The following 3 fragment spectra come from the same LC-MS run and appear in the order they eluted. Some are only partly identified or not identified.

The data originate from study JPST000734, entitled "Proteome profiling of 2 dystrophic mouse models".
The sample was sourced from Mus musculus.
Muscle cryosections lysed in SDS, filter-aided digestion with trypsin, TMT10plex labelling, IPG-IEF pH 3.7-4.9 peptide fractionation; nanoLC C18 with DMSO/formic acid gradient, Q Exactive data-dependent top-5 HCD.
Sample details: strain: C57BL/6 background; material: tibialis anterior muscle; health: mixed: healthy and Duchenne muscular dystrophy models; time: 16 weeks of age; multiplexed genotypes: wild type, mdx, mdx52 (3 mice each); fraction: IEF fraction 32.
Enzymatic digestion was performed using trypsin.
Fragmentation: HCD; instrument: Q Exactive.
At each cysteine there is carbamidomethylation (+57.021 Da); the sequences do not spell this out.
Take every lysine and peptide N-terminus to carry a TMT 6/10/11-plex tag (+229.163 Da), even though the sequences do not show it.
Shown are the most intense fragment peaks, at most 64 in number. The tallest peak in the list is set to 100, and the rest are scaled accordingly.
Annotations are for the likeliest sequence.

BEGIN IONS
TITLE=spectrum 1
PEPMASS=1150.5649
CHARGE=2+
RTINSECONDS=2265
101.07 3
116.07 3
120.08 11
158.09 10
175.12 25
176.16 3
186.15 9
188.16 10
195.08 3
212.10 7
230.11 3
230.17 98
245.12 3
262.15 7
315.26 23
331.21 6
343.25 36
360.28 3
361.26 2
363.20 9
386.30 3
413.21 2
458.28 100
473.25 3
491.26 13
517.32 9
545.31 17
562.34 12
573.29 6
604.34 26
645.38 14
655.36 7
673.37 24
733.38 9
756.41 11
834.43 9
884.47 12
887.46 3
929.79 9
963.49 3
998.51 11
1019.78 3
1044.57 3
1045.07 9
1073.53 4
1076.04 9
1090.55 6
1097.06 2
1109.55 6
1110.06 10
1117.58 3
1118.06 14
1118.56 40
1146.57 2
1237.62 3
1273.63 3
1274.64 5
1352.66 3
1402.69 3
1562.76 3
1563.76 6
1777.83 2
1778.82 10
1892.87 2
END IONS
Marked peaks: y1+ +R 175.12, y2+ +S 262.15, y3+ +T 363.20, y4+ +Q 491.26, y5+ +I 604.34, y6+ +E 733.38, y7+ +T 834.43, y9+ +QQ 1090.55, y10+ +F 1237.62, b1+ +L 343.25, b2+ +D 458.28, b3+ +S 545.31, b4+ +Q 673.37, y1-NH3+ 158.09, y2-NH3+ 245.12, y4-H2O+ 473.25, y9-NH3+ 1073.53, y13-CH4SO+ 1562.76, y16-CH4SO+ 1892.87, b4-H2O+ 655.36, b5-CH4SO+ 756.41, b6-CH4SO+ 884.47, b7-CH4SO+ 998.51, b9-CH4SO+ 1273.63, a1+ 315.26, a3+ 517.32, a4+ 645.38, precursor-CH4SO++ 1118.06, int. QT-H2O 212.10, int. QT 230.11, Q immonium 101.07, F immonium 120.08, intact tag 230.17, precursor-CH4SO++ isotope 1118.56, b9-CH4SO+ isotope 1274.64, y13-CH4SO+ isotope 1563.76
Assignment: LDSQM(+15.99)QNFQQTEIQTSR via the M+1 peak
Confidence: confident, 98%
Also possible: -
Elemental formula: C92[13C]4H156N27[15N]O35S; Share of listed intensity explained: 80%; Cleavages seen: 13 of 16; Residues the ladder does not order: M5-N7

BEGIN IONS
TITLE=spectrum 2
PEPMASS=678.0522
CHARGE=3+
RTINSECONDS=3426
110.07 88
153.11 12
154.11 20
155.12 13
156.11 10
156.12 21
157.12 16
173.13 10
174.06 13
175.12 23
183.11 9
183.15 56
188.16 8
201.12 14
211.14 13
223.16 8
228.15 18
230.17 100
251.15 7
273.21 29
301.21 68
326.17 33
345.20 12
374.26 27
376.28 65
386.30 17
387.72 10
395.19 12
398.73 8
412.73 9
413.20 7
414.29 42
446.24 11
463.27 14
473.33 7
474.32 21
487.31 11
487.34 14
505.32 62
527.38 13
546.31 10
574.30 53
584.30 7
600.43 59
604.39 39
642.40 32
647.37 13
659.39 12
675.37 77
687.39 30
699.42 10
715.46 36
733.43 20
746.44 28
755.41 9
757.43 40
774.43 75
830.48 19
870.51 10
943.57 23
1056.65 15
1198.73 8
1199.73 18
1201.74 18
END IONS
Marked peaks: y1+ +K 376.28, y2+ +E 505.32, y3+ +V 604.39, y4+ +E 733.43, b4+ 675.37, b5+ +V 774.43, y2-H2O+ 487.31, a4+ 647.37, a5+ 746.44, int. PID 326.17, int. PIDS 413.20, intact tag 230.17
Assignment: GIGW(+31.99)VPIDSLEVEK
Confidence: doubtful, 35%
Also possible: other - leaning, 65%

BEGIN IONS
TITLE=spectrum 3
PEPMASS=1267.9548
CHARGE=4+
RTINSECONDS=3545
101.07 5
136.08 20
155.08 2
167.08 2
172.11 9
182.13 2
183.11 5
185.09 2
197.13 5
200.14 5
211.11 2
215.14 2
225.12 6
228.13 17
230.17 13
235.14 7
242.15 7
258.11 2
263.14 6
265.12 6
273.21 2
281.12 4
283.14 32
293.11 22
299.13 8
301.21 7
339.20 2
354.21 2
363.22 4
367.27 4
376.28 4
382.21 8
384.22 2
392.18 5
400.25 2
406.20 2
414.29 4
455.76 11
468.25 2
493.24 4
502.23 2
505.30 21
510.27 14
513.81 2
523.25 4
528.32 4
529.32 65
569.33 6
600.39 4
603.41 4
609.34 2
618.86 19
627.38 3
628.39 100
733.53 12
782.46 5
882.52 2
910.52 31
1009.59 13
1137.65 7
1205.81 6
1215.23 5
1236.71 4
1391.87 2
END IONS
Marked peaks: y1+ +K 376.28, y2+ +K 733.53, y2++ 367.27, y4+ +KD 1205.81, y4++ 603.41, y6+ +AD 1391.87, y16++ 1215.23, b1+ +A 301.21, b2+ +I 414.29, b3+ +D 529.32, b4+ +V 628.39, b6+ +PG 782.46, b7+ +Q 910.52, b8+ +V 1009.59, b9+ +Q 1137.65, b10+ +V 1236.71, a1+ 273.21, a4+ 600.39, a7+ 882.52, int. PG 155.08, int. PS-H2O 167.08, int. PS 185.09, int. VP 197.13, int. QV-CO 200.14, int. QV 228.13, int. VY-CO 235.14, int. LQ 242.15, int. EQ 258.11, int. VY 263.14, int. YE-CO 265.12, int. PSN-H2O 281.12, int. PGQ 283.14, int. YE 293.11, int. PSN 299.13, int. LQP 339.20, int. VPGQ 382.21, int. VYE 392.18, int. YEL 406.20, int. ELQP 468.25, int. PGQVQ 510.27, int. PGQVQV 609.34, Q immonium 101.07, Y immonium 136.08, intact tag 230.17
Assignment: AIDVPGQVQVYELQPSNLEAEQPLQEIMGAVVADKDKK via the M+2 peak
Confidence: leaning, 75%
Also possible: AIDVPGQVQVYELQPSN(+0.98)LEAEQPLQEIMGAVVADKDKK via the M+1 peak - doubtful, 10%; other - doubtful, 15%
Either deamidation, or the instrument picked a heavier isotope.